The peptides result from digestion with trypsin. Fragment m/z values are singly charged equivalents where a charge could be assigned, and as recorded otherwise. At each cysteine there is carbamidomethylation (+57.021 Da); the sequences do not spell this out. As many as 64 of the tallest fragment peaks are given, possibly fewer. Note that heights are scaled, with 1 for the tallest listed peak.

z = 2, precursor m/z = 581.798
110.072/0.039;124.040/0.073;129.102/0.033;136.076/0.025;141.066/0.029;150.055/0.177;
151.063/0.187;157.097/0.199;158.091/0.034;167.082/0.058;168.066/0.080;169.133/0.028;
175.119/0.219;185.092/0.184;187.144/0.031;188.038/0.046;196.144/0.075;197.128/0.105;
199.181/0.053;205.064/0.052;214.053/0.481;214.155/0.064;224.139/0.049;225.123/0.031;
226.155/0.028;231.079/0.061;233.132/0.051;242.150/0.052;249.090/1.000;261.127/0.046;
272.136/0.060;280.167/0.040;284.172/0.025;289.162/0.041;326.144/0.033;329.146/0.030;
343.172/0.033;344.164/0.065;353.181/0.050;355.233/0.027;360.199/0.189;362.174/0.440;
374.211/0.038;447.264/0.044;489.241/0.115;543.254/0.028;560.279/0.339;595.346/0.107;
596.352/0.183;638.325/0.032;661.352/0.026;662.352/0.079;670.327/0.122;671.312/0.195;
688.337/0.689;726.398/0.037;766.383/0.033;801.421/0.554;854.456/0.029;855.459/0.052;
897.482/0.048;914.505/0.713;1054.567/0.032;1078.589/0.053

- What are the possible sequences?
  TM[Oxidation]LIQAEANR
Assignment confidence: 99%
Other possibilities: -

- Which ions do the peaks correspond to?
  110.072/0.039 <?>;124.040/0.073 <?>;129.102/0.033 <?>;136.076/0.025 <?>;141.066/0.029 <?>;150.055/0.177 <?>;
151.063/0.187 <?>;157.097/0.199 <?>;158.091/0.034 <y1-17>;167.082/0.058 <?>;168.066/0.080 <?>;169.133/0.028 <?>;
175.119/0.219 <y1>;185.092/0.184 <b2-64>;187.144/0.031 <?>;188.038/0.046 <?>;196.144/0.075 <?>;197.128/0.105 <?>;
199.181/0.053 <?>;205.064/0.052 <?>;214.053/0.481 <?>;214.155/0.064 <internal-IQ-28>;224.139/0.049 <?>;225.123/0.031 <?>;
226.155/0.028 <?>;231.079/0.061 <b2-18>;233.132/0.051 <internal-M[Oxidation]L-28>;242.150/0.052 <internal-IQ>;249.090/1.000 <b2>;261.127/0.046 <internal-M[Oxidation]L>;
272.136/0.060 <y2-17>;280.167/0.040 <?>;284.172/0.025 <?>;289.162/0.041 <y2>;326.144/0.033 <?>;329.146/0.030 <internal-QAE>;
343.172/0.033 <y3-17>;344.164/0.065 <b3-18>;353.181/0.050 <?>;355.233/0.027 <internal-LIQ>;360.199/0.189 <y3>;362.174/0.440 <b3>;
374.211/0.038 <internal-M[Oxidation]LI>;447.264/0.044 <?>;489.241/0.115 <y4>;543.254/0.028 <y5-17>;560.279/0.339 <y5>;595.346/0.107 <?>;
596.352/0.183 <?>;638.325/0.032 <?>;661.352/0.026 <?>;662.352/0.079 <?>;670.327/0.122 <y6-18>;671.312/0.195 <y6-17>;
688.337/0.689 <y6>;726.398/0.037 <?>;766.383/0.033 <?>;801.421/0.554 <y7>;854.456/0.029 <?>;855.459/0.052 <?>;
897.482/0.048 <y8-17>;914.505/0.713 <y8>;1054.567/0.032 <?>;1078.589/0.053 <?>

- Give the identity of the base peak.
  m/z 249.090 = b2; the first 2 residues (TM), charge 1+.

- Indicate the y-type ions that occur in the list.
  y1, y2, y3, y4, y5, y6, y7 and y8.